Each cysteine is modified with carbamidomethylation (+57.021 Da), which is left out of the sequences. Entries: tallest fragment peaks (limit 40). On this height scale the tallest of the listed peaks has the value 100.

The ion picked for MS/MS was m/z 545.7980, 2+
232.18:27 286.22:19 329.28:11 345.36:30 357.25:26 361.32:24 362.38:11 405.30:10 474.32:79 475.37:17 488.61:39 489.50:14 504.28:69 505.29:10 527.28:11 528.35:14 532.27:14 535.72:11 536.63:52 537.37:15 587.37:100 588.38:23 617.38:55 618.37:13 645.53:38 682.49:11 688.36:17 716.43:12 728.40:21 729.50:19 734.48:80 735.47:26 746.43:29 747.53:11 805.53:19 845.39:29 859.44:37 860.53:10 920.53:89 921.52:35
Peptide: AVDAFIEIGR
Probability: 99%
Mods: none
Explained intensity: 77%
Backbone bonds with an ion: 7 of 9
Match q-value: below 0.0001
Observed mass: 1089.581 Da
Residues whose order the peaks leave open: A1-V2, G9-R10
Annotated peaks:
- y2, 232.18
- y3, 345.36
- y4, 474.32
- y5, 587.37
- y6, 734.48
- y7, 805.53
- y8, 920.53
- b3, 286.22
- b4, 357.25
- b5, 504.28
- b6, 617.38
- b7, 746.43
- b8, 859.44
- y6-H2O, 716.43
- b7-H2O, 728.40
- a4, 329.28
- prec-H2O^2+, 536.63
- y4 isotope, 475.37
- b5 isotope, 505.29
- y5 isotope, 588.38
- b6 isotope, 618.37
- y6 isotope, 735.47
- b7 isotope, 747.53
- b8 isotope, 860.53
- y8 isotope, 921.52

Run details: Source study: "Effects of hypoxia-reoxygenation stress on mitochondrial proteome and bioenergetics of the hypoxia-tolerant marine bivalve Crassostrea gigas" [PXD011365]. This sample is of Magallana gigas origin. The sample: material: gill mitochondria; extract: phosphoprotein-enriched mitochondrial proteins. Proteolytic enzyme: trypsin. Fragment masses are of low resolution, good to about 0.5 m/z.